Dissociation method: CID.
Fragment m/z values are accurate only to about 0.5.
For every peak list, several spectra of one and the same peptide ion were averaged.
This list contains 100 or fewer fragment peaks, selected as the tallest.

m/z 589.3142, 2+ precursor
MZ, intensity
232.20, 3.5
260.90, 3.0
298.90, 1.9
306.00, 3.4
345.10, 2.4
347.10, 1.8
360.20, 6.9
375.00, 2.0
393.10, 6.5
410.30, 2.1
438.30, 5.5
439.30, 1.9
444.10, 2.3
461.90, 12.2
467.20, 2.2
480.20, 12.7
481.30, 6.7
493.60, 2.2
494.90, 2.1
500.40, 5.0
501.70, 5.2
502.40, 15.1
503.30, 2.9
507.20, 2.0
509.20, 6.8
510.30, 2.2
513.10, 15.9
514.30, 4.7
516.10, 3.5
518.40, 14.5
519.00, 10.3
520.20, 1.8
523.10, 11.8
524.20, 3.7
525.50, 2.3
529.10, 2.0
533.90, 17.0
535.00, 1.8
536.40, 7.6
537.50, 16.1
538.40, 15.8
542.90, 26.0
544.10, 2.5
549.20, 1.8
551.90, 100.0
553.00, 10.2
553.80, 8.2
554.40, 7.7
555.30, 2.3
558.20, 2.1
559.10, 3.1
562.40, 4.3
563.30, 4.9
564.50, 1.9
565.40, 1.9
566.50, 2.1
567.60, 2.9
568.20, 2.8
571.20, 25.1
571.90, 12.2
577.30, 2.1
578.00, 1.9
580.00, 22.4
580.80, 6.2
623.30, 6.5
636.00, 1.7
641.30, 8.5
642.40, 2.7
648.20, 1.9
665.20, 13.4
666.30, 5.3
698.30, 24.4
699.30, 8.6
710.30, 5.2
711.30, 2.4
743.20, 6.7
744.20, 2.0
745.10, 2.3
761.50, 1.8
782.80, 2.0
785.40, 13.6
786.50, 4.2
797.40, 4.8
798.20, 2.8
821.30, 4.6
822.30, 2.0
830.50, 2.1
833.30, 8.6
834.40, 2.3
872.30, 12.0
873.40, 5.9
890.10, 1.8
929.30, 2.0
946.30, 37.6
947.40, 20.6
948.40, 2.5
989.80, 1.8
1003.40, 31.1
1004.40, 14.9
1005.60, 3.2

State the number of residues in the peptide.
Peptide length = 13 residues.

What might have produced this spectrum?
AAYSSGKPAIGVG
Match confidence: 99%

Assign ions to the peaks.
b3 at 306.00, y4 at 345.10, b4-H2O at 375.00, b4 at 393.10, b5-H2O at 461.90, b5 at 480.20, b11^2 at 502.40, y6 at 513.10, y11^2 at 518.40, b6-H2O at 519.00, b12^2 at 551.90, prec-H2O^2 at 580.00, y7 at 641.30, y7 iso1 at 642.40, b7 at 665.20, b7 iso1 at 666.30, y8 at 698.30, y8 iso1 at 699.30, y9 at 785.40, y9 iso1 at 786.50, b9 at 833.30, b9 iso1 at 834.40, y10 at 872.30, y10 iso1 at 873.40, b10 at 946.30, b10 iso1 at 947.40, b11 at 1003.40, b11 iso1 at 1004.40

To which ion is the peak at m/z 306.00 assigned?
The ion at m/z 306.00 is b3, corresponding to the first 3 residues (AAY), charge 1+.

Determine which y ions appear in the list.
y4, y6, y7, y8, y9, y10 and y11.

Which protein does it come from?
Bifunctional aldehyde-alcohol dehydrogenase AdhE (adhE, P0A9Q7), residues 201 to 213.